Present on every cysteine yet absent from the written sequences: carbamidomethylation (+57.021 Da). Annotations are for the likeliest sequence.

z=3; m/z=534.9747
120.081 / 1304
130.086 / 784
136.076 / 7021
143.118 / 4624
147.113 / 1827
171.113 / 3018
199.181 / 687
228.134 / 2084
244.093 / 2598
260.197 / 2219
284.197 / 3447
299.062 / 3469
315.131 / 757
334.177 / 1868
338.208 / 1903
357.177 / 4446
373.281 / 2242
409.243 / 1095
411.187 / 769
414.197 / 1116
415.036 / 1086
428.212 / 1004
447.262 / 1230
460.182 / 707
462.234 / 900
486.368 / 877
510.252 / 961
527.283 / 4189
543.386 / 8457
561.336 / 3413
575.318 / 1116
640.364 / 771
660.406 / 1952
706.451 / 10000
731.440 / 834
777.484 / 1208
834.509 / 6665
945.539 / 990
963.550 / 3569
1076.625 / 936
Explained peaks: 147.113 y1, 260.197 y2, 373.281 y3, 486.368 y4, 543.386 y5, 706.451 y6, 777.484 y7, 834.509 y8, 963.550 y9, 171.113 b2, 284.197 b3, 527.283 b5, 640.364 b6, 130.086 y1-NH3, 409.243 y8-NH3++, 945.539 y9-H2O, 510.252 b5-NH3, 143.118 a2, 228.134 int(IN), 244.093 int(NE), 334.177 int(YGL), 357.177 int(INE), 447.262 int(YGLL), 136.076 imm Y
What it could be:
* AVINELEGAYGLLIK | 0.99
PTMs: none
Elemental formula: C74H123N17O22
Calculated mass: 1601.9029 Da
Error: -0.4 ppm
Matched intensity: 78%
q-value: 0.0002
Source protein: glutamine--fructose-6-phosphate transaminase (isomerizing) (SMACR_00314, A0A8S9A5X9)
Location: 166-180
Neutral mass: 1601.902 Da

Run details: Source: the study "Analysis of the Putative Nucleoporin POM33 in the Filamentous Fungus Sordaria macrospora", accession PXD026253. Species sampled: Sordaria macrospora. Sample details: material: mycelium; medium: biomalt maize medium (BMM), liquid; time: 3 days growth; extract: anti-TagRFP-T pulldown, in-gel tryptic digest. Digestion protease: trypsin. Source instrument: Q Exactive HF. Processing: isotope clusters collapsed and converted to charge 1; other peaks left as measured.